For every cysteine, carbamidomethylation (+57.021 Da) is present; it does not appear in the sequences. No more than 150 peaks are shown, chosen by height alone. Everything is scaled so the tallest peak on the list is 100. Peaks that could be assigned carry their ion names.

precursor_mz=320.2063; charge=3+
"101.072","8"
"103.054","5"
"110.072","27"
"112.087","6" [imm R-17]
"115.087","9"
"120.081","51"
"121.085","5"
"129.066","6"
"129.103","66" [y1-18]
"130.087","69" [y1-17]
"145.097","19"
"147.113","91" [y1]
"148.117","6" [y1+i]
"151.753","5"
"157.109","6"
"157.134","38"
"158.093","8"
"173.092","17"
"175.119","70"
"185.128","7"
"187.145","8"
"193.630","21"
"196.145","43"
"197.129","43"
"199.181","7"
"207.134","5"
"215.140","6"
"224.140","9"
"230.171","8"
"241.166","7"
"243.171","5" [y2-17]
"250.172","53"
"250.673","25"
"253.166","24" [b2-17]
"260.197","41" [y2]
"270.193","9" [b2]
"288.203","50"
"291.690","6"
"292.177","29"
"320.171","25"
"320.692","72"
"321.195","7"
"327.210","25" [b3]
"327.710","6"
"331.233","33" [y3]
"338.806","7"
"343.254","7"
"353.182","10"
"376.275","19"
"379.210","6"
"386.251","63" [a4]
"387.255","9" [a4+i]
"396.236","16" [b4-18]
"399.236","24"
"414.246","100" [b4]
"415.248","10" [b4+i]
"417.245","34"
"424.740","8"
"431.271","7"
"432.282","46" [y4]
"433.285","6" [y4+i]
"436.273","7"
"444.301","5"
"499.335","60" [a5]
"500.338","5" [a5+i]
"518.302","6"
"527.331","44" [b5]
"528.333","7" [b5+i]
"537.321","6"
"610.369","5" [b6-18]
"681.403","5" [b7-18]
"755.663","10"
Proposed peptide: LRGSLTAIK (confidence 99%)
Modified residues: none; Calculated monoisotopic mass: 957.5971 Da; Share of listed intensity explained: 46%; From protein: Mitochondrial import inner membrane translocase subunit Tim17-A (TIMM17A, Q99595); Residues: 48-56; Observed mass: 957.597 Da

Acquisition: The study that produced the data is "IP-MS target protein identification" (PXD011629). Experimental condition: material: SDS-PAGE gel band of immunoprecipitate; treatment: immunoprecipitation with monoclonal antibody; extract: antibody pull-down, in-gel digest. Digest: trypsin. MS2 fragmentation method: HCD.